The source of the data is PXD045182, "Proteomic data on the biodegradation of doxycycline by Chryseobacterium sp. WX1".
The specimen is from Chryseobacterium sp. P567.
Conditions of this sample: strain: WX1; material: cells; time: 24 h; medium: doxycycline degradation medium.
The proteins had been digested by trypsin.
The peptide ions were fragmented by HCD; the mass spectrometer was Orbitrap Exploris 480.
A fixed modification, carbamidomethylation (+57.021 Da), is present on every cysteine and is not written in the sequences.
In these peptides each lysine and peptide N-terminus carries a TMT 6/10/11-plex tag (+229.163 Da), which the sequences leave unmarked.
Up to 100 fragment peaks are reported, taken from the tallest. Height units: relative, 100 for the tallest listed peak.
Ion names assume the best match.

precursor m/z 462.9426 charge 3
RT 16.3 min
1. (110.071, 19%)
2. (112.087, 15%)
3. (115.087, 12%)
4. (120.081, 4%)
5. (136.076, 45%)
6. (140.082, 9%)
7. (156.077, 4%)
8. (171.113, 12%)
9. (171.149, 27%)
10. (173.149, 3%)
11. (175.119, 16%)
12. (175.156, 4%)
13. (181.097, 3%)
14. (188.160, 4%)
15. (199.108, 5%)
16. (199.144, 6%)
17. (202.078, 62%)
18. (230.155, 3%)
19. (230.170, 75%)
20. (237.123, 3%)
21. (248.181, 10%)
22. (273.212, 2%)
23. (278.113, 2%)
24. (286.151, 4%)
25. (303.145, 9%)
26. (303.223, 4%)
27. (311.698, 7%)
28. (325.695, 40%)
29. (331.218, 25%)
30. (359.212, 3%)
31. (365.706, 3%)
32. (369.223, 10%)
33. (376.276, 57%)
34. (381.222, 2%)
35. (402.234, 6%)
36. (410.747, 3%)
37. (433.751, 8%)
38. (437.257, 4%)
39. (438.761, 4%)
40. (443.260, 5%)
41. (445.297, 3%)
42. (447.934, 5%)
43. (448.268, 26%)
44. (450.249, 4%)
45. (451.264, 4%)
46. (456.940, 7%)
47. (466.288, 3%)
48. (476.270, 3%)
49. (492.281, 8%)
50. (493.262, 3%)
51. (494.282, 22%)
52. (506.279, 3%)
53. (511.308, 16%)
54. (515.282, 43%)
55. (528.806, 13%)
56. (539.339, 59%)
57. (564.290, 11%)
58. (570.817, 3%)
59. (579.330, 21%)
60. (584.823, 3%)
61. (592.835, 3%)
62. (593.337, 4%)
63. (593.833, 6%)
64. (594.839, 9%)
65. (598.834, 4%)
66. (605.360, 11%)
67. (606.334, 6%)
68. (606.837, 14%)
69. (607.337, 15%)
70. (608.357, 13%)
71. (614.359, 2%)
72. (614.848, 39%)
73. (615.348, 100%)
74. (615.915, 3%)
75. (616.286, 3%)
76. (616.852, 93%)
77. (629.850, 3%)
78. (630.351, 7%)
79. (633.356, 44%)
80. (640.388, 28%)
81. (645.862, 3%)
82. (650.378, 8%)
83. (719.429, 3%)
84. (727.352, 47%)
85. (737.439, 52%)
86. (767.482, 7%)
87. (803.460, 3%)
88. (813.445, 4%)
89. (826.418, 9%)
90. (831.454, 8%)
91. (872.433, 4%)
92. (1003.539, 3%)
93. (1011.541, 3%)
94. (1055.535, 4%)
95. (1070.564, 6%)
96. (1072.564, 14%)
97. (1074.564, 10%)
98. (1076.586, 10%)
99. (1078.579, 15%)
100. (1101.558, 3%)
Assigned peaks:
376.276  y1 +K
539.339  y2 +Y
640.388  y3 +T
737.439  y4 +P
369.223  y4²⁺
528.806  y6²⁺ +YR
331.218  b1 +T
494.282  b2 +Y
650.378  b3 +R
325.695  b3²⁺
1011.541  b6 +PTY
506.279  b6²⁺
719.429  y4-H2O
438.761  y5-NH3²⁺
476.270  b2-H2O
633.356  b3-NH3
365.706  b4-NH3²⁺
831.454  b5-NH3
303.223  a1
466.288  a2
456.940  precursor-H2O³⁺
112.087  R-NH3 immonium
136.076  Y immonium
230.170  cleaved tag
ID: TYRPTYK, high, 99%
Monoisotopic mass: 1385.8073 Da
Explained intensity: 37%
Bond coverage: 6 of 6
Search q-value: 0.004
Observed mass: 1385.806 Da
Peptide ends: one end was not made by the enzyme
Order taken from the database: none